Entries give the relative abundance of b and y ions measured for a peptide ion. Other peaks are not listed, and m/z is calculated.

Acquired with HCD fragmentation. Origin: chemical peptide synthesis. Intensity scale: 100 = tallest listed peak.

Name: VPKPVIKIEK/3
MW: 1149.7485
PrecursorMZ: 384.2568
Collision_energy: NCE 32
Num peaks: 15
147.113 12 y1
197.128 26 b2
276.155 19 y2
325.223 4 b3
389.239 18 y3
413.773 43 y7(2+)
438.307 22 b8(2+)
477.821 9 y8(2+)
517.334 24 y4
521.345 3 b5
526.347 3 y9(2+)
630.419 27 y5
729.487 13 y6
826.540 100 y7
954.635 3 y8

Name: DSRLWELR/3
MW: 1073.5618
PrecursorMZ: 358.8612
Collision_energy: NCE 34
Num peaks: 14
175.119 70 y1
180.087 2 b3(2+)
203.066 4 b2
288.203 100 y2
329.669 2 b5(2+)
358.708 2 y5(2+)
359.167 82 b3
417.246 84 y3
436.759 16 y6(2+)
472.251 20 b4
480.275 32 y7(2+)
603.325 15 y4
658.331 7 b5
716.409 5 y5

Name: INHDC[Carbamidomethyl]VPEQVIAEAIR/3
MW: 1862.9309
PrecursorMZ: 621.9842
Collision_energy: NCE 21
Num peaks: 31
175.119 5 y1
228.134 2 b2
288.203 6 y2
336.706 19 y6(2+)
359.240 10 y3
370.163 3 b6(2+)
386.240 6 y7(2+)
418.690 6 b7(2+)
450.269 7 y8(2+)
480.220 1 b4
483.211 13 b8(2+)
488.283 33 y4
547.240 92 b9(2+)
559.320 98 y5
563.317 64 y10(2+)
596.774 99 b10(2+)
612.851 2 y11(2+)
640.251 5 b5
653.316 19 b11(2+)
672.404 100 y6
688.835 8 b12(2+)
739.319 60 b6
753.356 3 b13(2+)
771.472 34 y7
788.875 2 b14(2+)
899.531 10 y8
965.415 9 b8
1028.573 2 y9
1093.473 13 b9
1125.626 3 y10
1192.542 11 b10

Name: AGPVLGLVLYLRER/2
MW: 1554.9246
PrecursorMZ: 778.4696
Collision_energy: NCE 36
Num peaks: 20
175.119 82 y1
226.119 73 b3
304.162 18 y2
325.187 64 b4
438.271 18 b5
460.263 9 y3
495.293 18 b6
559.838 27 y9(2+)
608.377 18 b7
616.380 36 y10(2+)
707.445 9 b8
714.440 82 y12(2+)
736.410 27 y5
742.951 55 y13(2+)
849.494 45 y6
948.562 45 y7
1061.647 18 y8
1118.668 100 y9
1231.752 55 y10
1381.820 18 b13

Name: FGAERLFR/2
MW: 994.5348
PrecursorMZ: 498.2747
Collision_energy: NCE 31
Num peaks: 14
175.119 100 y1
205.097 41 b2
276.134 13 b3
296.190 45 y4(2+)
322.187 12 y2
360.711 3 y5(2+)
396.230 5 y6(2+)
405.177 5 b4
411.219 2 b7(2+)
424.741 14 y7(2+)
435.271 17 y3
561.278 13 b5
674.362 9 b6
821.430 29 b7

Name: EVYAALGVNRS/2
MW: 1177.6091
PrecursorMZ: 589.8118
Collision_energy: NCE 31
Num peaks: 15
229.118 31 b2
262.151 2 y2
323.188 2 y6(2+)
376.194 13 y3
392.182 13 b3
463.219 9 b4
475.262 11 y4
475.756 2 y9(2+)
532.284 100 y5
534.256 8 b5
645.368 56 y6
647.340 1 b6
716.405 55 y7
787.442 37 y8
950.505 35 y9

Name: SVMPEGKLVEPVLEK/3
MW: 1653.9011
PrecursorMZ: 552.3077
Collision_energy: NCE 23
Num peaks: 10
187.108 25 b2
318.148 7 b3
556.340 3 y10(2+)
585.361 5 y5
620.861 2 y11(2+)
669.387 100 y12(2+)
714.403 3 y6
734.908 67 y13(2+)
813.472 1 y7
926.556 1 y8

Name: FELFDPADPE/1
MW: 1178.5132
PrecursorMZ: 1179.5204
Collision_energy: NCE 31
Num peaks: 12
148.060 2 y1
245.113 86 y2
277.118 100 b2
360.140 36 y3
390.202 55 b3
528.230 61 y5
537.271 5 b4
643.257 5 y6
652.298 25 b5
749.350 2 b6
820.388 7 b7
935.415 10 b8

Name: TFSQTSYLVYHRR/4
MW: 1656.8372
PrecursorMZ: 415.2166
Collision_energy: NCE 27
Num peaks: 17
175.119 10 y1
249.123 13 b2
281.836 2 y6(3+)
316.175 9 y4(2+)
336.155 3 b3
336.191 2 y7(3+)
365.709 35 y5(2+)
422.251 66 y6(2+)
464.214 3 b4
468.279 2 y3
503.783 100 y7(2+)
547.299 48 y8(2+)
565.262 4 b5
597.823 17 y9(2+)
661.852 2 y10(2+)
705.368 2 y11(2+)
730.411 2 y5

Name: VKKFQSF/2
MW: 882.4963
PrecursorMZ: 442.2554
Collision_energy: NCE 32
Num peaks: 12
166.086 100 y1
228.171 16 b2
253.118 50 y2
356.266 6 b3
359.716 6 b6(2+)
381.177 10 y3
392.721 29 y6(2+)
503.334 12 b4
528.245 10 y4
631.393 11 b5
656.340 93 y5
784.435 97 y6

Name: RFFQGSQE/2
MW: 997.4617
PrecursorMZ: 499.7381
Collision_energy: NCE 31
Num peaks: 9
148.060 62 y1
276.119 13 y2
290.156 26 b4(2+)
304.177 21 b2
451.245 69 b3
579.304 93 b4
636.325 88 b5
723.357 100 b6
851.416 54 b7